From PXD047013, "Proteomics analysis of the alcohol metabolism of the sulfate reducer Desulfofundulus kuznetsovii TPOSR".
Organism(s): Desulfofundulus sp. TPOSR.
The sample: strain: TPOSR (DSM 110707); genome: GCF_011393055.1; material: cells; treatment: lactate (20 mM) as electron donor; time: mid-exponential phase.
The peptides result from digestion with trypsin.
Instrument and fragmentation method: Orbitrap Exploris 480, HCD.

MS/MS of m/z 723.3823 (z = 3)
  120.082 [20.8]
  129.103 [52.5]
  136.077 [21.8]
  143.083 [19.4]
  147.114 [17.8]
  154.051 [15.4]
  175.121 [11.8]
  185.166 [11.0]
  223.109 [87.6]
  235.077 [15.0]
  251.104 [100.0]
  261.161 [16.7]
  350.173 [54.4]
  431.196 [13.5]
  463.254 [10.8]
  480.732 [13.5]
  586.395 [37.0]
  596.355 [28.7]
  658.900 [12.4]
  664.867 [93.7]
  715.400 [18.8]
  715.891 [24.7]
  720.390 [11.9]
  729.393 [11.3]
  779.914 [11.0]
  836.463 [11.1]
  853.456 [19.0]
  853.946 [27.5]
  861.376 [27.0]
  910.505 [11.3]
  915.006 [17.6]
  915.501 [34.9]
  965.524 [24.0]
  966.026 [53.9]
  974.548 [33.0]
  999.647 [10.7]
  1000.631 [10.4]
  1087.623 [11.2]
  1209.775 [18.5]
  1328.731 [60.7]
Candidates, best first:
1. SYVLFTEPGSLGCEVPTLKK, 99%
PTMs: none; Matched intensity: 61%; Cleavages seen: 10 of 19; From protein: Dissimilatory adenylylsulfate reductase beta subunit (SAMN02745219_03057, A0A1M6L4Y0); Measured neutral mass: 2167.125 Da; Stretches of unproven order: S1-Y2, P8-S10, G12-V15, P16-K19
Fragment annotation:
  120.082 [20.8] = imm(F)
  129.103 [52.5] = y1-H2O
  136.077 [21.8] = imm(Y)
  143.083 [19.4] = ?
  147.114 [17.8] = y1
  154.051 [15.4] = ?
  175.121 [11.8] = ?
  185.166 [11.0] = ?
  223.109 [87.6] = a2
  235.077 [15.0] = ?
  251.104 [100.0] = b2
  261.161 [16.7] = internal-LF
  350.173 [54.4] = b3
  431.196 [13.5] = ?
  463.254 [10.8] = b4
  480.732 [13.5] = ?
  586.395 [37.0] = y5
  596.355 [28.7] = ?
  658.900 [12.4] = ?
  664.867 [93.7] = y13 2+
  715.400 [18.8] = ?
  715.891 [24.7] = ?
  720.390 [11.9] = y14-H2O 2+
  729.393 [11.3] = y14 2+
  779.914 [11.0] = y15 2+
  836.463 [11.1] = ?
  853.456 [19.0] = y16 2+
  853.946 [27.5] = ?
  861.376 [27.0] = ?
  910.505 [11.3] = ?
  915.006 [17.6] = ?
  915.501 [34.9] = ?
  965.524 [24.0] = ?
  966.026 [53.9] = ?
  974.548 [33.0] = y9
  999.647 [10.7] = ?
  1000.631 [10.4] = ?
  1087.623 [11.2] = y10
  1209.775 [18.5] = ?
  1328.731 [60.7] = y13